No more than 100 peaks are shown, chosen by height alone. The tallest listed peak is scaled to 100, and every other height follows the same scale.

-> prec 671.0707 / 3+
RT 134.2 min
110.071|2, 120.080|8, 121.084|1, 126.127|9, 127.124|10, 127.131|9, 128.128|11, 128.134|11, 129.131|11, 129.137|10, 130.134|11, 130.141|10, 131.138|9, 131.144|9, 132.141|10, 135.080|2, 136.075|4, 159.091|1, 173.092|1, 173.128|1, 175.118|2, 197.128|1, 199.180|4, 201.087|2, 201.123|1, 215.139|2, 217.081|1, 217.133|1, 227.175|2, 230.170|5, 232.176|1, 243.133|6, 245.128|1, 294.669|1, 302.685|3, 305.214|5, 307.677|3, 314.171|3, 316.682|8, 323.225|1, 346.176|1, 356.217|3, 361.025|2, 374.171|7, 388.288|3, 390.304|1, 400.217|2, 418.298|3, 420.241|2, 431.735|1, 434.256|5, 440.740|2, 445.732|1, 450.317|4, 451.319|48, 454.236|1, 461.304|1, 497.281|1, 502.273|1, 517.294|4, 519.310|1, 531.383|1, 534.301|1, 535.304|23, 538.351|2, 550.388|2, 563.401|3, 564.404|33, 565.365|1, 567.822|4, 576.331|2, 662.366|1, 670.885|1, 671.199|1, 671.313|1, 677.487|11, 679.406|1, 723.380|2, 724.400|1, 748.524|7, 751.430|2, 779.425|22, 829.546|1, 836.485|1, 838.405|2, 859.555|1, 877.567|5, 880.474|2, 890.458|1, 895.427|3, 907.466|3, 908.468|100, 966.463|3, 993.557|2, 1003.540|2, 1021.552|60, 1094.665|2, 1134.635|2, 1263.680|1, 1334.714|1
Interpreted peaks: 451.319 y1, 564.404 y2, 677.487 y3, 748.524 y4, 877.567 y5, 434.256 b1, 535.304 b2, 779.425 b4, 908.468 b5, 1021.552 b6, 1134.635 b7, 1263.680 b8, 1334.714 b9, 859.555 y5-H2O, 517.294 b2-H2O, 890.458 b5-H2O, 1003.540 b6-H2O, 751.430 a4, 880.474 a5, 993.557 a6, 173.092 internal EA-CO, 199.180 internal LI-CO, 201.087 internal EA, 215.139 internal EL-CO, 217.133 internal PF-CO, 227.175 internal LI, 243.133 internal EL, 245.128 internal PF, 314.171 internal IEA, 346.176 internal TPF, 356.217 internal ELI, 374.171 internal PFE, 120.080 immonium F, 305.214 cleaved tag, 126.127 reporter, 127.124 reporter, 127.131 reporter, 128.128 reporter, 128.134 reporter, 129.131 reporter, 129.137 reporter, 130.134 reporter, 130.141 reporter, 131.138 reporter, 131.144 reporter, 132.141 reporter, 121.084 immonium F iso1
Leading candidate: (tmtpro)-ETPFELIEALLK(tmtpro)
Match confidence: near certain, 99%
Mods: a TMTpro tag on the N-terminus and a TMTpro tag on K12
Molecular formula: C82[13C]14H157N15[15N]4O26
Error: +0.2 ppm
Cleavages seen: 10 of 11
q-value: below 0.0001
Precursor neutral mass: 2010.190 Da
Order taken from the database: P3-F4

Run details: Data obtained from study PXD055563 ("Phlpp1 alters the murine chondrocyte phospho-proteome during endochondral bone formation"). The sample was prepared from Mus musculus. Proteins were proteolysed with trypsin. Data acquired on Orbitrap Fusion Lumos.